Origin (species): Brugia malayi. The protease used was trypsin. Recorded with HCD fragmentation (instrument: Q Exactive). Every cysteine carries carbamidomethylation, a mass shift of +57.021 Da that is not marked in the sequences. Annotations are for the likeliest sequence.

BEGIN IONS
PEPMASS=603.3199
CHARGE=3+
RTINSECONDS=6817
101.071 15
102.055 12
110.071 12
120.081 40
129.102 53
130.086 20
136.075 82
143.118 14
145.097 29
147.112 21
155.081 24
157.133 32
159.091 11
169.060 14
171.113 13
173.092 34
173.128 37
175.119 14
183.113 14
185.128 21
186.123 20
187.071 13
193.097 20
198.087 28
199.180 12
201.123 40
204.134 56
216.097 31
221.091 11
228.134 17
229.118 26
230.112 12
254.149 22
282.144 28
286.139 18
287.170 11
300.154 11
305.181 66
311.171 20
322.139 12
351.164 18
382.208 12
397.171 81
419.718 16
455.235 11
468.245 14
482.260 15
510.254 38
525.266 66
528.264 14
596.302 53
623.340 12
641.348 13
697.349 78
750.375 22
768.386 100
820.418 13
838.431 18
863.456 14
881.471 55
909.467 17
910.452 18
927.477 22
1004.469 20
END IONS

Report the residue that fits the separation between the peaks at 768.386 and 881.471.
Gap 113.085: leucine or isoleucine (L/I), residue mass 113.084.

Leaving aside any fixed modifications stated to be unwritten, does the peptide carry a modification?
No.

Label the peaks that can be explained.
y1 at 147.112, y2 at 204.134, y3 at 305.181, y4 at 468.245, y5 at 525.266, y6 at 596.302, y7 at 697.349, y8 at 768.386, y9 at 881.471, b2 at 187.071, b3 at 300.154, b5 at 528.264, b6 at 641.348, b9 at 927.477, y1-H2O at 129.102, y1-NH3 at 130.086, y2-H2O at 186.123, y3-H2O at 287.170, y8-H2O at 750.375, y9-H2O at 863.456, b2-H2O at 169.060, b3-H2O at 282.144, b4-H2O at 397.171, b5-H2O at 510.254, b6-H2O at 623.340, b8-H2O at 838.431, b9-H2O at 909.467, b9-NH3 at 910.452, a1 at 102.055, int(GL-CO) at 143.118, int(TA-CO) at 145.097, int(TA-H2O) at 155.081, int(AI-CO) at 157.133, int(GL) at 171.113, int(TA) at 173.092, int(AI) at 185.128, int(GY-CO) at 193.097, int(NT-H2O) at 198.087, int(LD-CO) at 201.123, int(NT) at 216.097, int(GY) at 221.091, int(LN) at 228.134, int(LD) at 229.118, int(TAG) at 230.112, int(GLD) at 286.139, int(GYT) at 322.139, imm. Y at 136.075

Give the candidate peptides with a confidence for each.
EGLDLLNTAIATAGYTGK - secure, 99%

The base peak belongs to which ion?
The signal at m/z 768.386 is annotated y8: the last 8 residues (ATAGYTGK), charge 1+.

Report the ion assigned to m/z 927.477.
Peak at m/z 927.477, assigned b9: the first 9 residues (EGLDLLNTA), charge 1+.